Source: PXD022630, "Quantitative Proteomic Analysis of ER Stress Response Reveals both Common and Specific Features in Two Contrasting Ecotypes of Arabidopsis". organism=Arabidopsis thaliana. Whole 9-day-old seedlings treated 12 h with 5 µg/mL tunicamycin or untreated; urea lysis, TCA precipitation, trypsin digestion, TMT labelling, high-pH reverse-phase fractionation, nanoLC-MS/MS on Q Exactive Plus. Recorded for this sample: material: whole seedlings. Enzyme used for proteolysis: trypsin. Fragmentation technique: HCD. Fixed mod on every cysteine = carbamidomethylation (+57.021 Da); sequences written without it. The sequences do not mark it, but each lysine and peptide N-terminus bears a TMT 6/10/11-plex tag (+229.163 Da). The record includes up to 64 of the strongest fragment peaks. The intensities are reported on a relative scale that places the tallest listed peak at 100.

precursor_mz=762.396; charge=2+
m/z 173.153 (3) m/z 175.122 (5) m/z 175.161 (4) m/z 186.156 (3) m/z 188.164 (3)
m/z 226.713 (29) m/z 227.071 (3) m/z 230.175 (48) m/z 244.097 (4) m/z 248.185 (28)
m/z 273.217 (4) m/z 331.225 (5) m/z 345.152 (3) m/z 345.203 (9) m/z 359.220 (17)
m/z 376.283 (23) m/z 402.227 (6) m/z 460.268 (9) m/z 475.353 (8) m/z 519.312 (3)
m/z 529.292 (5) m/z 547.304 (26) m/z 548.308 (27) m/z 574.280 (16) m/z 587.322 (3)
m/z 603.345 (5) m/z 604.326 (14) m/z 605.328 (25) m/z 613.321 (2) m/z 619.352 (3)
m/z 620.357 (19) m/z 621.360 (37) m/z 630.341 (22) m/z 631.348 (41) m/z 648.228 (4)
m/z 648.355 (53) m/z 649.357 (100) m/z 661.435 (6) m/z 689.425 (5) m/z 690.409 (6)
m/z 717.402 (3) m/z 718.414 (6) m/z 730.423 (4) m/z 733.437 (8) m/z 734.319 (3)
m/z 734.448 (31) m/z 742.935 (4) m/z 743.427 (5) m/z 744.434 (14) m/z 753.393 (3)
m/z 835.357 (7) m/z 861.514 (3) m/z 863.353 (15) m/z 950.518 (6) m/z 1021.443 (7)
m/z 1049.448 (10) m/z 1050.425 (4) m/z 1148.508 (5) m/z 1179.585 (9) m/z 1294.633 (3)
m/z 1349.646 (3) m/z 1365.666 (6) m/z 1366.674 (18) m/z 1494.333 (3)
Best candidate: DGGDCEWVK (90%)
Formula: C60[13C]8H104N14[15N]2O21S; Share of listed intensity explained: 22%; Backbone bonds with an ion: 7 of 8; Observed mass: 1522.777 Da; Stretches of unproven order: G3-D4
Assigned peaks:
230.18  tag ion
345.20  b_1+
376.28  y_1+
402.23  b_2+
475.35  y_2+
574.28  b_4+
661.44  y_3+
734.32  b_5+
753.39  precursor-H2O++
835.36  a_6+
863.35  b_6+
950.52  y_5+
1021.44  a_7+
1049.45  b_7+
1148.51  b_8+
1179.59  y_8+